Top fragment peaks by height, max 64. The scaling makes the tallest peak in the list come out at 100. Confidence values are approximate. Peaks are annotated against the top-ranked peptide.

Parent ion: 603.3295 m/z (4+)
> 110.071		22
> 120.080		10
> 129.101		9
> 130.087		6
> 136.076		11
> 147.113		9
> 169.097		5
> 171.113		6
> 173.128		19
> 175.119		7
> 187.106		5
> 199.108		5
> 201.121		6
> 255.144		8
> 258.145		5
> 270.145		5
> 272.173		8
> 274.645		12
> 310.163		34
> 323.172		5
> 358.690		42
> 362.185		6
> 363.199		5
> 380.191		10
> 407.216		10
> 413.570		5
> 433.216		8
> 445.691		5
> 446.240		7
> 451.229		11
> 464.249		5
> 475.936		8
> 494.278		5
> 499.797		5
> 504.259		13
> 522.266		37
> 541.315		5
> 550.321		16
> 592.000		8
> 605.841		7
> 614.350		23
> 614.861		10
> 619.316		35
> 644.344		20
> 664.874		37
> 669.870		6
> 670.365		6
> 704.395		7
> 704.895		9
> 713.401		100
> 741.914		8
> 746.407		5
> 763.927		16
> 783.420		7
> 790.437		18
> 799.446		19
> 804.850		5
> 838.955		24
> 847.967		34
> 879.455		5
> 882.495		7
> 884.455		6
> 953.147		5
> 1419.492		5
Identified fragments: 110.07 imm H | 120.08 imm F | 169.10 int(AP) | 171.11 int(TP-CO) | 175.12 y1 | 199.11 int(TP) | 255.14 y2-NH3 | 270.15 int(PAT) | 272.17 y2 | 310.16 b6²⁺ | 358.69 b7²⁺ | 362.19 b3-H2O | 380.19 b3 | 407.22 b8²⁺ | 433.22 b4-H2O | 451.23 b4 | 464.25 int(PPPAT) | 475.94 y13³⁺ | 499.80 y9²⁺ | 504.26 b5-H2O | 522.27 b5 | 541.32 y10-H2O²⁺ | 550.32 y10²⁺ | 605.84 y11-NH3²⁺ | 614.35 y11²⁺ | 619.32 b6 | 644.34 y6 | 664.87 y12²⁺ | 704.40 y13-H2O²⁺ | 704.90 y13-NH3²⁺ | 713.40 y13²⁺ | 763.93 y14²⁺ | 783.42 y7-NH3 | 790.44 y15-H2O²⁺ | 799.45 y15²⁺ | 838.96 y16-H2O²⁺ | 847.97 y16²⁺ | 882.50 y8-NH3 | 884.46 b9
Best match: ELHAAPPPATPTQTVVRPAGFPR
Assignment confidence: very strong
PTMs: none | Monoisotopic mass: 2409.2917 Da | Observed mass: 2409.289 Da

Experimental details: Sample conditions: run type: standard. Which fragmentation method? HCD. No biological sample was used; the peptides were synthesised.